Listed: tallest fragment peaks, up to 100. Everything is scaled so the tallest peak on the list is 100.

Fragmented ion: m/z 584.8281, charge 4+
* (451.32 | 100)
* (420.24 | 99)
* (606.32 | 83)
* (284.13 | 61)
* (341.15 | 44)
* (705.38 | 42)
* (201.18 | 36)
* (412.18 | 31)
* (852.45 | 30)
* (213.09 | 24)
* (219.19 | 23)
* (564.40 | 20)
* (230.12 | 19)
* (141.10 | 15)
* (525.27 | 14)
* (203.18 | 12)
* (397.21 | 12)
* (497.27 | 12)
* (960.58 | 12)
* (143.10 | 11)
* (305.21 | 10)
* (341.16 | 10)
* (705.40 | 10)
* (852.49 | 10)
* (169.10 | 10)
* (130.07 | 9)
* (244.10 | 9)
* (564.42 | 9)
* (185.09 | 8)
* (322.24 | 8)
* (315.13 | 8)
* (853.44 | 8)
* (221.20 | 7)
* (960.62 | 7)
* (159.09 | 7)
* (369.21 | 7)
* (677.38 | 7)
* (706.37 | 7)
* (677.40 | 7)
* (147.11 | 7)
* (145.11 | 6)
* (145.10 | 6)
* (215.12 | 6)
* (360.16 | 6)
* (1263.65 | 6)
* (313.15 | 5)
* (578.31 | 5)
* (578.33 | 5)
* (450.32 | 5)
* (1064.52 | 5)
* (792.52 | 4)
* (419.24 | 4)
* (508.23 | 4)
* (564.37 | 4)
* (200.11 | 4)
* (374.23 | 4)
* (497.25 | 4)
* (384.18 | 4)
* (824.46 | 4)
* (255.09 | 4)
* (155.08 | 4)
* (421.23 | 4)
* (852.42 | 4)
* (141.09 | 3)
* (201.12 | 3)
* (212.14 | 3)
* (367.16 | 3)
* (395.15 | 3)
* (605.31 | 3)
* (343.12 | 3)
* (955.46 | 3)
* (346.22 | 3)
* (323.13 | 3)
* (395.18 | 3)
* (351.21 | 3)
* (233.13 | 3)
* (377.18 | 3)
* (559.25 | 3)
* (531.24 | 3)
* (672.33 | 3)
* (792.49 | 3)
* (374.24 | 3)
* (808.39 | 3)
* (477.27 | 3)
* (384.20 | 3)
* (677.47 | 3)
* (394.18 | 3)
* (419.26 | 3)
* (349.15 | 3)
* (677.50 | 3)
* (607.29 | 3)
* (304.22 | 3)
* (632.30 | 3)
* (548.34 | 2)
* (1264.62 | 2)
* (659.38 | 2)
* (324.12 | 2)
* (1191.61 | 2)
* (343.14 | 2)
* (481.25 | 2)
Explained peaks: y1 451.32, y2 564.40, y3 677.47, y4 792.52, y6 960.62, b1 420.24, b2 606.32, b3 705.38, b4 852.45, b6 1064.52, b8 1263.65, a2 578.33, a3 677.38, a4 824.46, internal PDQ 341.15, internal LPAD 397.21, internal PDQA 412.18, internal PDQAL 525.27, imm. W 159.09, whole tag 305.21
Shortlist:
1. [iTRAQ8plex]-N[Deamidated]WVFPDQALPADLIK[iTRAQ8plex], 0.99
Calculated mass: 2335.3037 Da
Error: -8.7 ppm
Intensity explained: 50%
Bonds covered: 11 of 14
Order not fixed by the main ion series: P5-D6, Q7-A8, P10-A11

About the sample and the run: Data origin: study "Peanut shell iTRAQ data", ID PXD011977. Sampled organism(s): Arachis hypogaea. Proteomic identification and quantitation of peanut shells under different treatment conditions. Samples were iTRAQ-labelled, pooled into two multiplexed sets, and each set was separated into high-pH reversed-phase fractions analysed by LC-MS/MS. Experimental condition: run type: fraction series; material: shell; extract: high-pH reversed-phase peptide fraction; itraq channels: mixed treatment conditions. Proteins were proteolysed with trypsin. The mass spectrometer was TripleTOF 5600.